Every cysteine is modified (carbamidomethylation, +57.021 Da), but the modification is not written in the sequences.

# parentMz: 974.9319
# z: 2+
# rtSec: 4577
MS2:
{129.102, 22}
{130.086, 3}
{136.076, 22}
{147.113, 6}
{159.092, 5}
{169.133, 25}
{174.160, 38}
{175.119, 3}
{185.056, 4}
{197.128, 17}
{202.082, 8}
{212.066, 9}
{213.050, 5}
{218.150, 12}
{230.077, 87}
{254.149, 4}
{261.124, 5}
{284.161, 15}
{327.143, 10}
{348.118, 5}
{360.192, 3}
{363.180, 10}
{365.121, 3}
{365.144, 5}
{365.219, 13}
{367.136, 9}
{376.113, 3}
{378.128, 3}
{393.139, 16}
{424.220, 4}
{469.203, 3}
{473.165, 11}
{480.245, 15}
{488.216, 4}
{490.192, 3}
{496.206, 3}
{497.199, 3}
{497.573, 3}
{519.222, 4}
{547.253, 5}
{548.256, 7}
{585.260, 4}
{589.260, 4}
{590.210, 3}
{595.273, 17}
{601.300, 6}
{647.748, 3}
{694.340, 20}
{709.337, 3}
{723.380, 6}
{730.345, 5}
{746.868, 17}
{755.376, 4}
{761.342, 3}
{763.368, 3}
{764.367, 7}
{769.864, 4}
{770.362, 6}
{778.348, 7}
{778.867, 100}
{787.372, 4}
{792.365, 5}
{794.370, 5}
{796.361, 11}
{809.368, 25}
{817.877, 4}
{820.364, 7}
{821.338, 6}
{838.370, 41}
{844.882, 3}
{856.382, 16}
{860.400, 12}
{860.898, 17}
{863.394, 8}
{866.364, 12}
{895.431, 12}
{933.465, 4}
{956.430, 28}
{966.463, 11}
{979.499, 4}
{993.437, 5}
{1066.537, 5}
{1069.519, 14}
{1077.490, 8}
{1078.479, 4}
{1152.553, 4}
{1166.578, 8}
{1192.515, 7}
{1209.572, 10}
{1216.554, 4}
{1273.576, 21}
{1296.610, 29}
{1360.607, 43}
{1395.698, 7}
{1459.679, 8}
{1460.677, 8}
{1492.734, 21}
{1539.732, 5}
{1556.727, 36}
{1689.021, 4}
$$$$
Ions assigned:
| m/z | ion |
|---|---|
| 147.113 | y1 |
| 218.150 | y2 |
| 365.219 | y3 |
| 480.245 | y4 |
| 595.273 | y5 |
| 694.340 | y6 |
| 809.368 | y7 |
| 956.430 | y8 |
| 1069.519 | y9 |
| 1216.554 | y10 |
| 1273.576 | y11 |
| 1360.607 | y12 |
| 1459.679 | y13 |
| 730.345 | y13++ |
| 1556.727 | y14 |
| 778.867 | y14++ |
| 860.400 | y15++ |
| 230.077 | b2 |
| 393.139 | b3 |
| 490.192 | b4 |
| 589.260 | b5 |
| 993.437 | b9 |
| 129.102 | y1-H2O |
| 130.086 | y1-NH3 |
| 1152.553 | y10-CH4SO |
| 1209.572 | y11-CH4SO |
| 1296.610 | y12-CH4SO |
| 1492.734 | y14-CH4SO |
| 746.868 | y14-CH4SO++ |
| 769.864 | y14-H2O++ |
| 770.362 | y14-NH3++ |
| 212.066 | b2-H2O |
| 213.050 | b2-NH3 |
| 376.113 | b3-NH3 |
| 473.165 | b4-NH3 |
| 202.082 | a2 |
| 365.144 | a3 |
| 169.133 | PV-CO internal |
| 197.128 | PV internal |
| 261.124 | YP internal |
| 284.161 | PVS internal |
| 360.192 | YPV internal |
| 378.128 | DDF internal |
| 488.216 | PVSGM(ox) internal |
| 601.300 | PVSGM(ox)L internal |
| 136.076 | imm Y |
| 860.898 | y15++ isotope |
| 1460.677 | y13 isotope |
ID: DNYPVSGM(ox)LFDVDDFAK, probability 99%
Modifications: oxidation on M8
Molecular formula: C87H125N19O30S
Precursor error: -3.5 ppm
Matched intensity: 68%
Bonds covered: 15 of 16
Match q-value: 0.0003
Measured neutral mass: 1947.849 Da
Residues whose order the peaks leave open: D1-N2

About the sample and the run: The digestion used trypsin. Note that the instrument was Q Exactive HF.